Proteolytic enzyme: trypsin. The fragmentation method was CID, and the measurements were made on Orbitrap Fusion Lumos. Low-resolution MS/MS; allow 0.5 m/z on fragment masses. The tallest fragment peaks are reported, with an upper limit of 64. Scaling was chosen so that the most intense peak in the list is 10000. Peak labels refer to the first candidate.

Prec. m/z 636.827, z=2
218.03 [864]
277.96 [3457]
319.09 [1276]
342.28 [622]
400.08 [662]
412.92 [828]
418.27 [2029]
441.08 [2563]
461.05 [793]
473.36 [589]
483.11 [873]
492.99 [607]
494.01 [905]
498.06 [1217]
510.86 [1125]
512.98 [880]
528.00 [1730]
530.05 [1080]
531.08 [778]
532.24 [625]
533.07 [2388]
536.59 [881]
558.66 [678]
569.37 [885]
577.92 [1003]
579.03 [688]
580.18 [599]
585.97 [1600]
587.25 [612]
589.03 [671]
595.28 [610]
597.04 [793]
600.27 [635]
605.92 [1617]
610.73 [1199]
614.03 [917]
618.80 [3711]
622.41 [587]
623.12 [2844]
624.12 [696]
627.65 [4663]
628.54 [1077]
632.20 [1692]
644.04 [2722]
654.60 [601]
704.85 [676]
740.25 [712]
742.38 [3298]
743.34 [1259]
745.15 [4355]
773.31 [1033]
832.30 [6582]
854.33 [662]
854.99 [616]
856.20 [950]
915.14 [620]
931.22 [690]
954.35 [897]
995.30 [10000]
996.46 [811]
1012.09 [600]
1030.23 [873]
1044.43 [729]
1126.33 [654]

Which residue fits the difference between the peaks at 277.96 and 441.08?
A difference of 163.12 is observed; it matches tyrosine (Y), residue mass 163.06.

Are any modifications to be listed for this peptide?
No reportable modification.

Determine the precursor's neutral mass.
Evaluating 2 × (m/z − 1.00728) gives 1271.639 Da.

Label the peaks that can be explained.
218.03  y2
319.09  y3
418.27  y4
533.07  y5
632.20  y6
745.15  y7
832.30  y8
995.30  y9
498.06  y9++
277.96  b2
441.08  b3
528.00  b4
740.25  b6
954.35  b8
1126.33  b10
400.08  y4-H2O
510.86  b4-NH3
623.12  b5-H2O
412.92  a3
627.65  p-H2O++
996.46  y9 isotope

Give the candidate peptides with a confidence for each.
  YNYSIVDVTAK | 0.99